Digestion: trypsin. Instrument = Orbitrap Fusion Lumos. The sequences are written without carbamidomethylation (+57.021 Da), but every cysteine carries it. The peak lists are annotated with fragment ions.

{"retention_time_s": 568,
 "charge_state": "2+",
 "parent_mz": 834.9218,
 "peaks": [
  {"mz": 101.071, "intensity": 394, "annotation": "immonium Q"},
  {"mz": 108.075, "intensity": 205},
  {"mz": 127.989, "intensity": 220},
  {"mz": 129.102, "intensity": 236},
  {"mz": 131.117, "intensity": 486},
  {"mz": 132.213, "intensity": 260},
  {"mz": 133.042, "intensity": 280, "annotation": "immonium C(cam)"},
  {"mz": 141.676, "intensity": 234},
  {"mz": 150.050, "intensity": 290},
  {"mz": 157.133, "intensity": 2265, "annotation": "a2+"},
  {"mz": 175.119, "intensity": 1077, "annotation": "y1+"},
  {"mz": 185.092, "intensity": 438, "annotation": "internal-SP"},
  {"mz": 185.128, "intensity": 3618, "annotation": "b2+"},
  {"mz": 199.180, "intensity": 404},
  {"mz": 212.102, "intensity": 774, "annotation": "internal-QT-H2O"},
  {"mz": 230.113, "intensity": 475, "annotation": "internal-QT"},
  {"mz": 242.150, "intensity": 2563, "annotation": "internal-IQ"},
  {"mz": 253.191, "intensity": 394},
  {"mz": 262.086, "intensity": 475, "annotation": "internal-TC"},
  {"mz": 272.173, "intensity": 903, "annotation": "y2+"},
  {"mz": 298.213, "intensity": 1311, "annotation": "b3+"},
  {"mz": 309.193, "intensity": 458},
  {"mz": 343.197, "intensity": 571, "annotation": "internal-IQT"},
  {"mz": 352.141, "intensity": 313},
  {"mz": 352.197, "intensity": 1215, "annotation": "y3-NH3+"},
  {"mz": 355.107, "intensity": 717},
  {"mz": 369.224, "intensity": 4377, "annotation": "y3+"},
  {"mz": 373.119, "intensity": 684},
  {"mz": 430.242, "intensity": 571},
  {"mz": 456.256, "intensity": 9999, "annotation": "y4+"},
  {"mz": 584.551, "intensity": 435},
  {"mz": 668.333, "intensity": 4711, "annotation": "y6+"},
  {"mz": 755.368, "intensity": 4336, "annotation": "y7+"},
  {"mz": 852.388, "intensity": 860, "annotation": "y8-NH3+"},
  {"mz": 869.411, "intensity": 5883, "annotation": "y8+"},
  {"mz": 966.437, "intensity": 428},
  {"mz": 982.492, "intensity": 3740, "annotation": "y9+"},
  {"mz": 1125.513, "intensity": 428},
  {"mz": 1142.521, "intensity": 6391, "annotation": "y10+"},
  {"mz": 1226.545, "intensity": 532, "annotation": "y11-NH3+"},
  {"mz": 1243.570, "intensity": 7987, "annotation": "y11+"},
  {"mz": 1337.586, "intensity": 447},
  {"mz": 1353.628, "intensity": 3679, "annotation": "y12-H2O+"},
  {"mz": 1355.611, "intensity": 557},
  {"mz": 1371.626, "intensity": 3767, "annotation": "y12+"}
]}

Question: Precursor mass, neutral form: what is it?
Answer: 1667.829 Da, which is the difference m/z − 1.00728 multiplied by 2.

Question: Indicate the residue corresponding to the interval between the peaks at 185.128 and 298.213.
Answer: Gap of 113.085 observed, consistent with residue mass 113.084 for leucine or isoleucine (L/I).

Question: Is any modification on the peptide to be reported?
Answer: No, none to report.

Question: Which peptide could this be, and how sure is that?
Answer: ALIQTCLNSPDSPPR
Assignment confidence: almost certain
Alternative assignments: none close

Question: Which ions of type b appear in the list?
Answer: b2 and b3.